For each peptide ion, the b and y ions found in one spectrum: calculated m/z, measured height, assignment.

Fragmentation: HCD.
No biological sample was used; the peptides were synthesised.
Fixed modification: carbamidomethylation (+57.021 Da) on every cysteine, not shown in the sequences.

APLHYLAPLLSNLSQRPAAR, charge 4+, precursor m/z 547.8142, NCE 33
(606.8440,1000) y11++
(550.3020,911) y10++
(711.9124,470) y13++
(663.3860,404) y12++
(766.4246,361) b7+
(695.3875,215) b6+
(506.7859,168) y9++
(175.1190,144) y1+
(474.9440,141) y13+++
(432.2423,124) b8++
(976.5615,94) b9+
(582.3035,86) b5+
(414.2459,85) y4+
(348.1974,75) b6++
(393.2225,70) y7++
(449.7645,66) y8++
(747.4310,42) y14++
(885.5047,41) y16++
(419.2401,41) b4+
(383.7159,39) b7++
(169.0972,33) b2+
(282.1812,23) b3+

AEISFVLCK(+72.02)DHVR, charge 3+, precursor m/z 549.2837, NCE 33
(201.0870,1000) b2+
(175.1190,725) y1+
(726.3893,413) y5+
(411.2463,333) y3+
(526.2732,320) y4+
(314.1711,238) b3+
(274.1874,112) y2+
(401.2031,58) b4+
(647.3399,54) b6+

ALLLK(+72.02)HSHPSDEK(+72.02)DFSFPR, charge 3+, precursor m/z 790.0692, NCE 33
(175.1190,1000) y1+
(1396.6379,953) y11+
(768.3675,817) y6+
(185.1284,618) b2+
(653.3406,584) y5+
(698.8226,394) y11++
(1092.5397,385) y17++
(1299.5852,337) y10+
(1097.5262,335) y8+
(1097.5444,335) b18++
(298.2125,317) b3+
(968.4836,271) y7+
(979.4556,258) y15++
(879.3975,233) y14++
(1035.9976,224) y16++
(1212.5531,203) y9+
(506.2722,171) y4+
(810.8681,151) y13++

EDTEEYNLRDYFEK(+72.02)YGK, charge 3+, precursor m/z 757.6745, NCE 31
(834.4069,1000) y12++
(898.9282,956) y13++
(367.1976,658) y3+
(204.1343,615) y2+
(147.1128,590) y1+
(245.0768,524) b2+
(963.4494,474) y14++
(1013.9733,440) y15++
(696.3563,354) y5+
(843.4247,339) y6+
(567.3137,320) y4+
(752.8752,318) y11++
(695.8537,268) y10++
(1071.4867,254) y16++
(1006.4880,134) y7+
(346.1245,133) b3+
(639.3117,83) y9++
(1034.4446,61) b15++
(422.2160,55) y6++
(1796.8490,25) y13+
(1121.5150,16) y8+
(1390.7002,14) y10+
(1265.5281,9) b10+
(1150.5011,8) b9+
(1575.6598,6) b12+
(561.2611,5) y8++

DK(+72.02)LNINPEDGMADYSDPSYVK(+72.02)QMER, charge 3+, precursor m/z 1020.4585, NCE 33
(1209.5933,1000) y9+
(763.3767,327) y5+
(316.1503,295) b2+
(175.1190,263) y1+
(429.2344,191) b3+
(862.4451,190) y6+
(563.2606,180) y4+
(1411.6522,158) y11+
(1112.5405,148) y8+
(1025.5084,145) y7+
(1324.6201,138) y10+
(543.2773,130) b4+
(656.3614,108) b5+
(435.2020,98) y3+

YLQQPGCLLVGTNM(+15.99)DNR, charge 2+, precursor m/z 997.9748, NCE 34
(823.3363,1000) y7+
(289.1619,874) y2+
(277.1547,645) b2+
(405.2133,587) b3+
(922.4047,510) y8+
(175.1190,447) y1+
(1035.4888,326) y9+
(533.2719,145) b4+
(1148.5729,134) y10+
(665.2672,133) y5+
(404.1888,122) y3+
(766.3148,100) y6+

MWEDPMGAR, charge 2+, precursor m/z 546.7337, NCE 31
(531.2708,1000) y5+
(775.3403,412) y7+
(318.1271,269) b2+
(646.2977,264) y6+
(175.1190,263) y1+
(961.4196,116) y8+
(303.1775,56) y3+
(266.1390,51) y5++
(246.1561,44) y2+
(447.1697,22) b3+
(481.2134,15) y8++
(434.2180,13) y4+
(562.1966,8) b4+
(790.2899,1) b6+

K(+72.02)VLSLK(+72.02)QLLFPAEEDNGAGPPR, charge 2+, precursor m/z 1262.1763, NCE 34
(1209.5494,1000) y12+
(1356.6179,463) y13+
(1469.7019,278) y14+
(668.3475,202) y7+
(300.1918,181) b2+
(1582.7860,142) y15+
(413.2758,138) b3+
(1710.8446,96) y16+
(175.1190,79) y1+
(500.3079,67) b4+
(369.2245,62) y3+
(912.4170,60) y9+
(272.1717,58) y2+
(426.2459,55) y4+
(1041.4596,54) y10+
(1112.4967,50) y11+
(1054.6506,46) b8+
(1910.9607,46) y17+
(613.3920,44) b5+
(783.3744,43) y8+
(941.5666,38) b7+
(554.3045,36) y6+
(813.5081,31) b6+
(497.2831,20) y5+

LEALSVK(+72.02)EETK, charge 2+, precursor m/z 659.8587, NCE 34
(892.4622,1000) y7+
(243.1339,961) b2+
(1076.5834,741) y9+
(314.1711,603) b3+
(706.3618,449) y5+
(1005.5463,332) y8+
(805.4302,268) y6+
(506.2457,205) y4+
(1205.6260,126) y10+
(248.1605,99) y2+
(377.2031,93) y3+
(147.1128,74) y1+
(503.2768,20) y8++
(514.2871,17) b5+
(427.2551,12) b4+
(446.7347,9) y7++

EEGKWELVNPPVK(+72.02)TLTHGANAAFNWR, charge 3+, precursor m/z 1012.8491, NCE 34
(976.5105,1000) y17++
(1357.6760,401) y12+
(175.1190,348) y1+
(1006.4854,272) y9+
(1143.5443,230) y10+
(927.9841,209) y16++
(1244.5919,177) y11+
(1458.7236,167) y13+
(1033.5320,127) y18++
(1172.6002,124) b21++
(949.4639,122) y8+
(759.3308,88) b6+
(1182.5790,74) b10+
(622.3096,67) y4+
(878.4268,65) y7+
(1854.9609,65) y16+
(361.1983,53) y2+
(475.2356,47) y8++
(475.2412,47) y3+

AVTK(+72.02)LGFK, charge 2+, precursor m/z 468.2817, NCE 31
(765.4505,1000) y6+
(171.1128,289) b2+
(147.1128,225) y1+
(464.2867,209) y4+
(351.2027,176) y3+
(664.4028,119) y5+
(383.2289,79) y6++
(272.1605,60) b3+
(294.1812,56) y2+
(472.2766,56) b4+
(864.5189,23) y7+
(432.7631,13) y7++
(332.7050,6) y5++

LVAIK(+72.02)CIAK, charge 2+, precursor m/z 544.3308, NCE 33
(213.1598,1000) b2+
(284.1969,357) b3+
(218.1499,232) y2+
(147.1128,224) y1+
(331.2340,151) y3+

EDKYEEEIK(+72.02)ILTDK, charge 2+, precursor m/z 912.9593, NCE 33
(363.1874,1000) y3+
(476.2715,913) y4+
(1289.6835,703) y10+
(789.4716,687) y6+
(1452.7468,534) y11+
(147.1128,483) y1+
(262.1397,451) y2+
(536.2351,436) b4+
(1160.6409,426) y9+
(589.3555,290) y5+
(373.1718,277) b3+
(1036.4469,269) b8+
(1031.5983,254) y8+
(902.5557,245) y7+
(1462.7312,177) b11+
(665.2777,144) b5+

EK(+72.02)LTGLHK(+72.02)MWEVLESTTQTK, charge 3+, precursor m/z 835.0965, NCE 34
(907.4731,1000) y8+
(794.3890,942) y7+
(665.3464,857) y6+
(1006.5415,623) y9+
(330.1660,505) b2+
(1135.5841,358) y10+
(1182.6188,316) b9+
(1321.6635,293) y11+
(477.2667,274) y4+
(578.3144,267) y5+
(248.1605,251) y2+
(147.1128,235) y1+
(526.2928,233) b8++
(443.2500,209) b3+
(1087.5618,203) y18++
(1452.7039,202) y12+
(376.2191,154) y3+
(1031.0197,152) y17++
(1051.5782,143) b8+
(749.3740,137) b11++
(1497.7406,108) b11+
(851.4622,105) b7+
(895.4431,94) y14++
(1596.8091,86) b12+
(426.2347,79) b7++
(1368.6980,76) b10+
(661.3353,73) y11++